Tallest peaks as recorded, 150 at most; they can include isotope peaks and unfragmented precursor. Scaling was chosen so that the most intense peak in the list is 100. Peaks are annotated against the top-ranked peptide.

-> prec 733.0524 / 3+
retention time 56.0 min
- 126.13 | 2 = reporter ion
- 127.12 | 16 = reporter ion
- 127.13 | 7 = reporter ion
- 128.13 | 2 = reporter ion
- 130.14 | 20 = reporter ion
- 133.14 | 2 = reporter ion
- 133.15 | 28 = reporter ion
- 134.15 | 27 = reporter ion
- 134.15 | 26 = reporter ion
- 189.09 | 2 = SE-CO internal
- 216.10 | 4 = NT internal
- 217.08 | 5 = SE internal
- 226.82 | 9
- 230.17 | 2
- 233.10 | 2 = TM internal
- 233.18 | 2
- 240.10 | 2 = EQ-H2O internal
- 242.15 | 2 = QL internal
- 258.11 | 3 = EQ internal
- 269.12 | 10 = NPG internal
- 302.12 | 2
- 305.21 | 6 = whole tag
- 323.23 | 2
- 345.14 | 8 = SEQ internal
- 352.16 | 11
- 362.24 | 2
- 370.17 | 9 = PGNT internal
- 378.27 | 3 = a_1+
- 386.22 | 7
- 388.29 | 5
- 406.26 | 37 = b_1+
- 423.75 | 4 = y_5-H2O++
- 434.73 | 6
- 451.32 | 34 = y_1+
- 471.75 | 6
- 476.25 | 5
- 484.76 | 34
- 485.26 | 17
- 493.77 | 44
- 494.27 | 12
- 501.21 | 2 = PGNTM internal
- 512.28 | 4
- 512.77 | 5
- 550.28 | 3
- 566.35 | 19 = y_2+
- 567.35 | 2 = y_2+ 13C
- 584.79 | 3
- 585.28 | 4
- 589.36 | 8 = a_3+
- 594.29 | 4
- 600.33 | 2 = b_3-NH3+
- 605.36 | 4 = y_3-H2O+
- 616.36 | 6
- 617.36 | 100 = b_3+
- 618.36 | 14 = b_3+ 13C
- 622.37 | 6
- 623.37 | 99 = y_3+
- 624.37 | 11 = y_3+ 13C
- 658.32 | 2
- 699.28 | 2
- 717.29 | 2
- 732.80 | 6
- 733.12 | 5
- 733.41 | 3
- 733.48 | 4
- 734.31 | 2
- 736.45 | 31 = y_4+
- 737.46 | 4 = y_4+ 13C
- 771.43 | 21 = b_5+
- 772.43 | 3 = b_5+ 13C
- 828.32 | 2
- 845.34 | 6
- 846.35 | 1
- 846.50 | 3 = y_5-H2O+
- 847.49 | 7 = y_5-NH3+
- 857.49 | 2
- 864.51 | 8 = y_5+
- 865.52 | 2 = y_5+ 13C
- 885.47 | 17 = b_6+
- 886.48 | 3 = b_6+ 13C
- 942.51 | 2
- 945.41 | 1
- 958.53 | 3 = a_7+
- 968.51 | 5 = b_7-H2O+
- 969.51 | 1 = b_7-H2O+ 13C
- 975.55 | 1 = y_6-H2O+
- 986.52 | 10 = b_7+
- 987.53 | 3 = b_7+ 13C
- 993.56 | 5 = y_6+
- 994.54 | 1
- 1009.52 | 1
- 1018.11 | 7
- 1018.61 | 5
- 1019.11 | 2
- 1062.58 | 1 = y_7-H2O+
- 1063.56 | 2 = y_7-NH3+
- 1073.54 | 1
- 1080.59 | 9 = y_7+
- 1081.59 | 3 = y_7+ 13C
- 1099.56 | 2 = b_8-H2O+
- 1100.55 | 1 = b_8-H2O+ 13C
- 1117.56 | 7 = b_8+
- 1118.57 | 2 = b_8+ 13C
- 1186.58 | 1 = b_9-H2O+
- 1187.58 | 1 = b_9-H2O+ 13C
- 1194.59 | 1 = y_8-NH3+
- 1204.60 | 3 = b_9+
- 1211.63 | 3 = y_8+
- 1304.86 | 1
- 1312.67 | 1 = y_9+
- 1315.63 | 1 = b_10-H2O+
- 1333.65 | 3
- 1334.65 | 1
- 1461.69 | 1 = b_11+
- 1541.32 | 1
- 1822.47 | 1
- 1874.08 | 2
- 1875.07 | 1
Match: (tmtpro)-TPNPGNTMSEQLGDK(tmtpro) [0.99]
PTMs: a TMTpro tag on the N-terminus and a TMTpro tag on K15 | Chemical formula: C80[13C]14H155N21[15N]4O32S | Intensity explained: 72% | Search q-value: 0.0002 | Neutral mass: 2196.135 Da | Stretches of unproven order: P2-N3, P4-G5

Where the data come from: Protein cleavage by trypsin. These spectra were measured on Orbitrap Fusion Lumos.